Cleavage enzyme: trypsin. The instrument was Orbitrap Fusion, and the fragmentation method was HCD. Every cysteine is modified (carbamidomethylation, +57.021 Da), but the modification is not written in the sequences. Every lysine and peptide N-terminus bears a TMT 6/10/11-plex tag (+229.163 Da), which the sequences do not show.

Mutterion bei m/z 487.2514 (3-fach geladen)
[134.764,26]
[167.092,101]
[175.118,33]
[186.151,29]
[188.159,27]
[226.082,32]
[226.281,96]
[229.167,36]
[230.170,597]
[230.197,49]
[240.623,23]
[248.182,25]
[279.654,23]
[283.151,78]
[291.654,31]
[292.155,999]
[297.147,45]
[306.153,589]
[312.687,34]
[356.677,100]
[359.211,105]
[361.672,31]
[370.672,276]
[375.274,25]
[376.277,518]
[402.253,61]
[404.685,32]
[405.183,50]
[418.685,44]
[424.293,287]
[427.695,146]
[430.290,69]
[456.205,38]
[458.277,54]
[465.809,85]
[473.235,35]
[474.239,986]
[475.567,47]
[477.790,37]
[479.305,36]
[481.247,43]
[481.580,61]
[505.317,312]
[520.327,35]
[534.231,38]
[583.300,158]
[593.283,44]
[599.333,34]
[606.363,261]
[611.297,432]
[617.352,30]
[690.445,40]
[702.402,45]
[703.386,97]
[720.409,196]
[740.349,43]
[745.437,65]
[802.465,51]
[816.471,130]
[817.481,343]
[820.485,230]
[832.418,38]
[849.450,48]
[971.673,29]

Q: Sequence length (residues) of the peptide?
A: Peptide length = 8 residues.

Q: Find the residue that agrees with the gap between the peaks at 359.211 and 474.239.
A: The step is 115.028; aspartate (D) has residue mass 115.027 and matches it.

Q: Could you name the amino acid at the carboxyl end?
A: K, that is, lysine.

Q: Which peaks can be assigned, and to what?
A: 376.277 (y(1) +K), 505.317 (y(2) +E), 606.363 (y(3) +T), 720.409 (y(4) +N), 849.450 (y(5) +E), 359.211 (b(1) +E), 474.239 (b(2) +D), 611.297 (b(3) +H), 306.153 (b(3)²⁺), 370.672 (b(4)²⁺ +E), 427.695 (b(5)²⁺ +N), 702.402 (y(4)-H2O), 703.386 (y(4)-NH3), 832.418 (y(5)-NH3), 593.283 (b(3)-H2O), 297.147 (b(3)-H2O²⁺), 361.672 (b(4)-H2O²⁺), 418.685 (b(5)-H2O²⁺), 534.231 (b(7)-NH3²⁺), 583.300 (a(3)), 481.247 (p-H2O³⁺), 481.580 (p-NH3³⁺), 230.170 (intact tag)

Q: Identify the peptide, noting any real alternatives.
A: {"EDHENTEK": "99%"}

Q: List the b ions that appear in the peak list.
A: b1, b2, b3, b4 and b5.

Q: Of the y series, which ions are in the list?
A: y1, y2, y3, y4 and y5.